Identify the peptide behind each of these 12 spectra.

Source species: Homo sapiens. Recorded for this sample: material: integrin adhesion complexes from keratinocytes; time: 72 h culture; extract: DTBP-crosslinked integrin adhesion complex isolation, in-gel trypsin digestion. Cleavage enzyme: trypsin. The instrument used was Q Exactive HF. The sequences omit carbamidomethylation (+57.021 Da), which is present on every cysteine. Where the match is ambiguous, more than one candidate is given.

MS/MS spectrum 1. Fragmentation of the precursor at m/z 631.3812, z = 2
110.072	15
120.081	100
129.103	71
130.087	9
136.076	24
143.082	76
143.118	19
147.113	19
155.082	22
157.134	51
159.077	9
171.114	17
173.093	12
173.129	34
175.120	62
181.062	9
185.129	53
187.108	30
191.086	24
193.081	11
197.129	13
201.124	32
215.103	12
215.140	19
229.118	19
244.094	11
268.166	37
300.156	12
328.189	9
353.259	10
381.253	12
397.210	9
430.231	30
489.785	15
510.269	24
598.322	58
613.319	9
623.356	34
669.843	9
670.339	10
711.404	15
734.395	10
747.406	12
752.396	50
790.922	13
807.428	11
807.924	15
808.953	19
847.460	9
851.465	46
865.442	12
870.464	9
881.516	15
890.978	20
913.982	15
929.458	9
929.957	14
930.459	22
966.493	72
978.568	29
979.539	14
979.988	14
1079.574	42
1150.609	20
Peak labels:
* 147.113 = y1
* 430.231 = y4
* 598.322 = y6
* 711.404 = y7
* 881.516 = y9
* 978.568 = y10
* 489.785 = y10^2+
* 171.114 = b2
* 381.253 = b4
* 129.103 = y1-H2O
* 130.087 = y1-NH3
* 143.118 = a2
* 353.259 = a4
Best candidate: GLLPGLLPAPADK
Estimated confidence: 99%
Not ruled out: nothing close
Precursor error: +2.9 ppm
Backbone bonds with an ion: 7 of 12

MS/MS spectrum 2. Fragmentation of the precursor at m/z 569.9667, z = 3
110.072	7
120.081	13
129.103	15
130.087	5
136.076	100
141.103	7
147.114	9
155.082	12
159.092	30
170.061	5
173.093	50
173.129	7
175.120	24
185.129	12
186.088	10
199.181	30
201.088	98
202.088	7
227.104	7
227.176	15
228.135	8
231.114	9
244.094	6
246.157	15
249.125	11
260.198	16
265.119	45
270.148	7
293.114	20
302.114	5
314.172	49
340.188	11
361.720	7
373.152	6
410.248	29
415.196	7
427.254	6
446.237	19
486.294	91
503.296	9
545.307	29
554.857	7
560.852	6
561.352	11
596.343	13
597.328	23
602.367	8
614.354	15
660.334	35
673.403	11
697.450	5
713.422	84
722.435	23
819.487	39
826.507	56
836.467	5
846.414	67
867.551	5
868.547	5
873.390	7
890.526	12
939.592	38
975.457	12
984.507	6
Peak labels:
* 175.120 = y1
* 722.435 = y6
* 361.720 = y6^2+
* 819.487 = y7
* 410.248 = y7^2+
* 890.526 = y8
* 373.152 = b3-H2O
* 249.125 = a2
* 110.072 = Imm-H
* 120.081 = Imm-F
Best candidate: EFNEGQIAPPSHLIR
Estimated confidence: 90%
Not ruled out: nothing close
Precursor error: +2.5 ppm
Backbone bonds with an ion: 4 of 14

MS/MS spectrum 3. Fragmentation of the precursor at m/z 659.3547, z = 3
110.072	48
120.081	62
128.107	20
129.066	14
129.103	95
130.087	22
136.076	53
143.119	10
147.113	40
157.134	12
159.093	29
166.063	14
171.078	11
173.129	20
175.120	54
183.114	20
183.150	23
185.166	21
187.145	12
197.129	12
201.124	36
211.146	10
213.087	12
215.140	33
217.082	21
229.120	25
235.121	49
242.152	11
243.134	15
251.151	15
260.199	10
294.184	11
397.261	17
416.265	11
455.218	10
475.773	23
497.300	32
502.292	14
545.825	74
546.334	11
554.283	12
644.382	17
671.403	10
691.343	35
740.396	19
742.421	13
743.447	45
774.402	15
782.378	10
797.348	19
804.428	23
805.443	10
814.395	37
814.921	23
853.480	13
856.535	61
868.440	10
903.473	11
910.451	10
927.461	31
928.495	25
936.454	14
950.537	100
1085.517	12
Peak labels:
* 147.113 = y1
* 260.199 = y2
* 397.261 = y3
* 740.396 = y6
* 853.480 = y7
* 950.537 = y8
* 475.773 = y8^2+
* 129.066 = b2
* 242.152 = b3
* 927.461 = b10
* 129.103 = y1-H2O
* 130.087 = y1-NH3
* 797.348 = b9-NH3
* 455.218 = PLED internal
* 554.283 = PLEDV internal
* 691.343 = PLEDVH internal
* 110.072 = Imm-H
Best candidate: AGLQDASGNLVPLEDVHIK
Estimated confidence: 99%
Not ruled out: nothing close
Precursor error: +2.4 ppm
Backbone bonds with an ion: 9 of 18

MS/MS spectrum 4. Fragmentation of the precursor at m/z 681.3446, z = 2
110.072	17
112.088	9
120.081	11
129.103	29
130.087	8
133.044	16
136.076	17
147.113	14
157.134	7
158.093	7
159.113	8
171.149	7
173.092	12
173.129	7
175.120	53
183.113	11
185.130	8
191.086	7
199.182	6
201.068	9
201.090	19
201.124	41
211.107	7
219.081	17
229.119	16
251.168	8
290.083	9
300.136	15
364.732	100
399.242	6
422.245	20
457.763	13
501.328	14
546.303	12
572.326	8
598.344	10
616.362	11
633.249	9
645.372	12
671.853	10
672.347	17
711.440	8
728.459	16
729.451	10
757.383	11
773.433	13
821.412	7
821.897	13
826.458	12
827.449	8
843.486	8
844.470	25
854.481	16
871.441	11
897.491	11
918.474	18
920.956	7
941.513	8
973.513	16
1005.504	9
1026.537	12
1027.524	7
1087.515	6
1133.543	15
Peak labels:
* 175.120 = y1
* 821.412 = y7
* 918.474 = y8
* 1005.504 = y9
* 229.119 = b2
* 158.093 = y1-NH3
* 941.513 = y9-CH4SO
* 211.107 = b2-H2O
* 201.124 = a2
* 112.088 = Imm-R-NH3
Best candidate: EVQSPEGM(+15.99)ISLR
Estimated confidence: 90%
Not ruled out: nothing close
Precursor error: +6.6 ppm
Backbone bonds with an ion: 5 of 11

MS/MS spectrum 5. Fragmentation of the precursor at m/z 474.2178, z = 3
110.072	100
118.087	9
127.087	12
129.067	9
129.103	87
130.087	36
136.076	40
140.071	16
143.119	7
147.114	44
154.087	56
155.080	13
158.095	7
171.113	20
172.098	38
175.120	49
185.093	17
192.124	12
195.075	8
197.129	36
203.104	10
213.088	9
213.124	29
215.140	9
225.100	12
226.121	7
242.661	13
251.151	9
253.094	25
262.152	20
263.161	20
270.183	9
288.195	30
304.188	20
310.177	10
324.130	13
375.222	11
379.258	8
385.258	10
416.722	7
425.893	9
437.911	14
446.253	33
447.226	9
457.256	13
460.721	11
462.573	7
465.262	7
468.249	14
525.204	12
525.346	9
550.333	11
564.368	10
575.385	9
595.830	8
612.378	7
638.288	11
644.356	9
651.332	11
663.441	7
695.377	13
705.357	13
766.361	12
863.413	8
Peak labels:
* 175.120 = y1
* 457.256 = y4
* 651.332 = y6
* 766.361 = y7
* 863.413 = y8
* 460.721 = y9^2+
* 129.067 = b2
* 158.095 = y1-NH3
* 638.288 = y13-NH3^2+
* 110.072 = Imm-H
Best candidate: GAM(+15.99)GPAGPDGHQGPR
Estimated confidence: 99%
Not ruled out: nothing close
Precursor error: +0.2 ppm
Backbone bonds with an ion: 7 of 14

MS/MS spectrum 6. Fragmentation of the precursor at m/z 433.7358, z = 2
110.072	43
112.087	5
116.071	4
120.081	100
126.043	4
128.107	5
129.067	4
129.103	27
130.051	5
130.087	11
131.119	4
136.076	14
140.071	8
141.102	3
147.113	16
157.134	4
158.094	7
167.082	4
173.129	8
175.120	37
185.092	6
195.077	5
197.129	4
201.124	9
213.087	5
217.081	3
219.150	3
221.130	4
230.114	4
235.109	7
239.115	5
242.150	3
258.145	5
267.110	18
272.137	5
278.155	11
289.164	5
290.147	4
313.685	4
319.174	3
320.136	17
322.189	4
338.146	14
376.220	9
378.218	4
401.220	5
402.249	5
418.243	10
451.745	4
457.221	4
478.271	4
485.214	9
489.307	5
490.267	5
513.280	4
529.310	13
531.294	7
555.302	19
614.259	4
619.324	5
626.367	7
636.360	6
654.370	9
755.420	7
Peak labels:
* 147.113 = y1
* 376.220 = y3
* 489.307 = y4
* 636.360 = y5
* 129.103 = y1-H2O
* 130.087 = y1-NH3
* 258.145 = y2-NH3
* 213.087 = b2-H2O
* 490.267 = FLTQ internal
* 120.081 = Imm-F
Best candidate: ETFLTQK
Estimated confidence: 95%
Not ruled out: nothing close
Precursor error: +2.9 ppm
Backbone bonds with an ion: 4 of 6

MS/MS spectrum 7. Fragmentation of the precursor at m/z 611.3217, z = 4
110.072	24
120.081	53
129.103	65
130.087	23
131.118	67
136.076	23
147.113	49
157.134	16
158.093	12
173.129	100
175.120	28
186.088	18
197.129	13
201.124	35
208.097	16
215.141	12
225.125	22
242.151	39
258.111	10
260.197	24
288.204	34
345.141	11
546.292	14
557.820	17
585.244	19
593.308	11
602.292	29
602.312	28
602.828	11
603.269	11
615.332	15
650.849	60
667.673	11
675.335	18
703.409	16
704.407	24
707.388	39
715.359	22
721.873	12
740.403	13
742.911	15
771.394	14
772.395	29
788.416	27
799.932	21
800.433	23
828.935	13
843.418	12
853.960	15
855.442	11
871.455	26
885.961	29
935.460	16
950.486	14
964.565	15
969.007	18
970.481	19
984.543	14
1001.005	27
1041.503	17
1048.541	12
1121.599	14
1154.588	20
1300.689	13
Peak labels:
* 175.120 = y1
* 288.204 = y2
* 546.292 = y4
* 675.335 = y5
* 788.416 = y6
* 935.460 = y7
* 1048.541 = y8
* 593.308 = y9^2+
* 721.873 = y11^2+
* 772.395 = y12^2+
* 828.935 = y13^2+
* 885.961 = y14^2+
* 950.486 = y15^2+
* 1001.005 = y16^2+
* 667.673 = y16^3+
* 242.151 = b2
* 158.093 = y1-NH3
* 771.394 = y6-NH3
* 871.455 = y7-CH4SO
* 984.543 = y8-CH4SO
* 1121.599 = y9-CH4SO
* 853.960 = y14-CH4SO^2+
* 969.007 = y16-CH4SO^2+
* 225.125 = b2-NH3
* 345.141 = TEN internal
* 110.072 = Imm-H
Best candidate: LQSLTENLTKEHLM(+15.99)LEEELR
Estimated confidence: 99%
Not ruled out: nothing close
Precursor error: +4.3 ppm
Backbone bonds with an ion: 15 of 19

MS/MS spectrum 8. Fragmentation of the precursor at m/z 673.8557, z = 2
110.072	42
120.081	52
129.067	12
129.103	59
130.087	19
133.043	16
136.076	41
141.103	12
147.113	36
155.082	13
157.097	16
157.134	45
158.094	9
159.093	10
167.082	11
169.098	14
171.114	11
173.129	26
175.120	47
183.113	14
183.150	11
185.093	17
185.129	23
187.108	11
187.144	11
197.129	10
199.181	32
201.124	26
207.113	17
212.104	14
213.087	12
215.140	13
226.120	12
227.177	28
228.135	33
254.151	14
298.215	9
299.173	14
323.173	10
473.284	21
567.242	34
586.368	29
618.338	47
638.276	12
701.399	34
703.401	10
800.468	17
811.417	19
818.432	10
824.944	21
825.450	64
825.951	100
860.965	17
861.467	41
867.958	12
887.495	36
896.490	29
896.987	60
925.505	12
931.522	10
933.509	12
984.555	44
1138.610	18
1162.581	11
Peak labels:
* 147.113 = y1
* 703.401 = y7
* 818.432 = y8
* 1162.581 = y11
* 185.129 = b2
* 129.103 = y1-H2O
* 130.087 = y1-NH3
* 187.108 = y2-NH3
* 157.134 = a2
* 133.043 = Imm-C(cam)
Best candidate: AICALDLASEVGK
Estimated confidence: 90%
Not ruled out: nothing close
Precursor error: +4.2 ppm
Backbone bonds with an ion: 4 of 12

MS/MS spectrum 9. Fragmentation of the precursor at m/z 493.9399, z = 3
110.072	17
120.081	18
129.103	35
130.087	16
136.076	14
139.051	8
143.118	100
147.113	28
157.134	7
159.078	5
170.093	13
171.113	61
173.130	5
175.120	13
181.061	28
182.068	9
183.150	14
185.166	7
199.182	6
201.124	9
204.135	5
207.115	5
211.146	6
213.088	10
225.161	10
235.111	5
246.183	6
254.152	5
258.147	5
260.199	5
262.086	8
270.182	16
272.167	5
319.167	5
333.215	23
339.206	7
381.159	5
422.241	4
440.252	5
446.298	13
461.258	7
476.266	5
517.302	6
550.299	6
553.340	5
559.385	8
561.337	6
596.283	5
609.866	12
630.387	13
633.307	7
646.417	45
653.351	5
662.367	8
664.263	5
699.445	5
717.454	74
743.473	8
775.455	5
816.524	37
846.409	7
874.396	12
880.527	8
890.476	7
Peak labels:
* 147.113 = y1
* 260.199 = y2
* 517.302 = y4
* 630.387 = y5
* 743.473 = y6
* 880.527 = y7
* 561.337 = y9^2+
* 609.866 = y10^2+
* 262.086 = b2
* 129.103 = y1-H2O
* 130.087 = y1-NH3
* 110.072 = Imm-H
Best candidate: NM(+15.99)PLQHLLEQIK
Estimated confidence: 90%
Not ruled out: nothing close
Precursor error: +4.3 ppm
Backbone bonds with an ion: 8 of 11

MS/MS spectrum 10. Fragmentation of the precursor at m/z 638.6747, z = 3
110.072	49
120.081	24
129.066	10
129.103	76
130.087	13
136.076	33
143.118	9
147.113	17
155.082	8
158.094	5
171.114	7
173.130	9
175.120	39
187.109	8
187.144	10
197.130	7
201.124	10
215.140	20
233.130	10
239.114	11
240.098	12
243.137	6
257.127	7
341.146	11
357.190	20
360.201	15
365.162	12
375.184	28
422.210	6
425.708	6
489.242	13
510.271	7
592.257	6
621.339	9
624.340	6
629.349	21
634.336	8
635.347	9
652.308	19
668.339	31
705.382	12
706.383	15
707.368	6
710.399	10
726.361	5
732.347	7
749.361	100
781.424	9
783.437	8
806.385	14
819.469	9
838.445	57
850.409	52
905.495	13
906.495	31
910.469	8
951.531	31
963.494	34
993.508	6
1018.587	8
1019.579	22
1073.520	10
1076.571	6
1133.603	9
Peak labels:
* 175.120 = y1
* 360.201 = y3
* 489.242 = y4
* 652.308 = y5
* 749.361 = y6
* 375.184 = y6^2+
* 850.409 = y7
* 425.708 = y7^2+
* 963.494 = y8
* 1076.571 = y9
* 1133.603 = y10
* 129.066 = b2
* 668.339 = b7
* 781.424 = b8
* 838.445 = b9
* 951.531 = b10
* 158.094 = y1-NH3
* 143.118 = IG-CO internal
* 171.114 = IG internal
* 187.144 = IT-CO internal
* 197.130 = IT-H2O internal
* 215.140 = IT internal
* 341.146 = PDQ internal
* 624.340 = PDQIGI internal
* 136.076 = Imm-Y
Best candidate: AGAKPDQIGIITPYEGQR
Estimated confidence: 99%
Not ruled out: nothing close
Precursor error: +0.8 ppm
Backbone bonds with an ion: 11 of 17

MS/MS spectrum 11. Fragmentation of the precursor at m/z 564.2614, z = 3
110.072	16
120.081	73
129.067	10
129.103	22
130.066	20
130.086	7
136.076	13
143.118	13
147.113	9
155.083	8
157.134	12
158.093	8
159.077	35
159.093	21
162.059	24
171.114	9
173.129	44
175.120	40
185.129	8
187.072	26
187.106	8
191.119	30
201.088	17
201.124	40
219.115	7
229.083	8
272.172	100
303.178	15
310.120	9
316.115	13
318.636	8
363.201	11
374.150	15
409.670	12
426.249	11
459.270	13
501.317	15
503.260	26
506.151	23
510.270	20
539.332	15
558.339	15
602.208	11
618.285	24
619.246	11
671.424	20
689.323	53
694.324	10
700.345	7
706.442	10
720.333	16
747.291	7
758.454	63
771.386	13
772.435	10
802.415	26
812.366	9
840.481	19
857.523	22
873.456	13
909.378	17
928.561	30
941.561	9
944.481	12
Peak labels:
* 175.120 = y1
* 303.178 = y2
* 503.260 = y4
* 618.285 = y5
* 689.323 = y6
* 802.415 = y7
* 873.456 = y8
* 158.093 = y1-NH3
Best candidate: QCADLETAIADAEQR
Estimated confidence: 99%
Not ruled out: nothing close
Precursor error: -0.3 ppm
Backbone bonds with an ion: 7 of 14

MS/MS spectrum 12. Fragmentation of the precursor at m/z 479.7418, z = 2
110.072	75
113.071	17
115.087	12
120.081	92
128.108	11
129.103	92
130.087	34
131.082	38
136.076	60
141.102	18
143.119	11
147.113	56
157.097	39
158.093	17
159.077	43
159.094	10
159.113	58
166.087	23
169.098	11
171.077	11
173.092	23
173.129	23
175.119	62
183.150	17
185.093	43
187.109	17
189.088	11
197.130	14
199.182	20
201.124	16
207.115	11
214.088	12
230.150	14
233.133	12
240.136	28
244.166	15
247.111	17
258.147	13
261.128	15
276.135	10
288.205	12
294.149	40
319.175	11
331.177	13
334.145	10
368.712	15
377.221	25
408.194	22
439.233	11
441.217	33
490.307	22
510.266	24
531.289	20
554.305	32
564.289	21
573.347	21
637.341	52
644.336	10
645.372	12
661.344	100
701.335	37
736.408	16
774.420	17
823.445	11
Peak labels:
* 147.113 = y1
* 294.149 = y2
* 441.217 = y3
* 554.305 = y4
* 701.335 = y5
* 159.077 = b2
* 258.147 = b3
* 129.103 = y1-H2O
* 130.087 = y1-NH3
* 377.221 = y3-CH4SO
* 490.307 = y4-CH4SO
* 637.341 = y5-CH4SO
* 736.408 = y6-CH4SO
* 823.445 = y7-CH4SO
* 240.136 = b3-H2O
* 131.082 = a2
* 230.150 = a3
* 334.145 = SVM(+15.99) internal
* 408.194 = M(+15.99)LF internal
* 120.081 = Imm-F
Best candidate: ASVM(+15.99)LFM(+15.99)K
Estimated confidence: 99%
Not ruled out: nothing close
Precursor error: +2.8 ppm
Backbone bonds with an ion: 6 of 7